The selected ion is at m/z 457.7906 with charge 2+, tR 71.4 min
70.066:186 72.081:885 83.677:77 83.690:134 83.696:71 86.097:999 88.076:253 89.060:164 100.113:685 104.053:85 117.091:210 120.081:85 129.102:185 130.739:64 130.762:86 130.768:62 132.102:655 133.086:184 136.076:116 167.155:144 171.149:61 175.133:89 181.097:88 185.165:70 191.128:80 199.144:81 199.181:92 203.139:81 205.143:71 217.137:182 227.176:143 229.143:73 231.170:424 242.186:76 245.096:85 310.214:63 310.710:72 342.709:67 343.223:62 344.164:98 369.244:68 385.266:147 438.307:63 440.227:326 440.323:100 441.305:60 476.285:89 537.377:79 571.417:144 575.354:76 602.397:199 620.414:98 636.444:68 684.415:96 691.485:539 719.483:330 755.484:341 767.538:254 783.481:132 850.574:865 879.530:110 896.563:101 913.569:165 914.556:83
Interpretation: M[Oxidation]PVLKVVL (0.98)
Modifications: oxidation on M1 | Chemical formula: C43H79N9O10S | Explained intensity: 45% | Bonds covered: 5 of 7 | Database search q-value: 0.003 | Residues whose order the peaks leave open: L4-V6
Peak labels:
y1+: 132.10
y2+: 231.17
y5+: 571.42
y7+: 767.54
b2+: 245.10
b3+: 344.16
b6+: 684.42
b6++: 342.71
b7+: 783.48
y4-H2O+: 440.32
y4-NH3+: 441.31
b2-CH4SO+: 181.10
b6-CH4SO+: 620.41
b7-CH4SO+: 719.48
a7+: 755.48
int(PVL): 310.21
int(PVLK): 438.31
int(PVLKV): 537.38
int(PVLKVV): 636.44
immonium P: 70.07
immonium V: 72.08
immonium L/I: 86.10
immonium M: 104.05

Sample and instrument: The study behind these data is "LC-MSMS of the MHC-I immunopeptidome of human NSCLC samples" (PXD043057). The origin of the sample is Homo sapiens. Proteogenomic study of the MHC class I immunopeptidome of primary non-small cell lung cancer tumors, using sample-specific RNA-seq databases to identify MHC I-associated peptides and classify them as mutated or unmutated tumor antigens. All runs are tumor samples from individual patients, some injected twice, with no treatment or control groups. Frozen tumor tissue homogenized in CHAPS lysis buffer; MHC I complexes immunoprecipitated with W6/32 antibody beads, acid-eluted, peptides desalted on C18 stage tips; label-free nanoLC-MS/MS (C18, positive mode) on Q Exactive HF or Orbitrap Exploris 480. Experimental condition: material: lung tumor tissue; clinical group: non-small cell lung carcinoma; extract: MHC class I immunoprecipitation (W6/32), eluted peptides. These peptides were analyzed without prior protease digestion.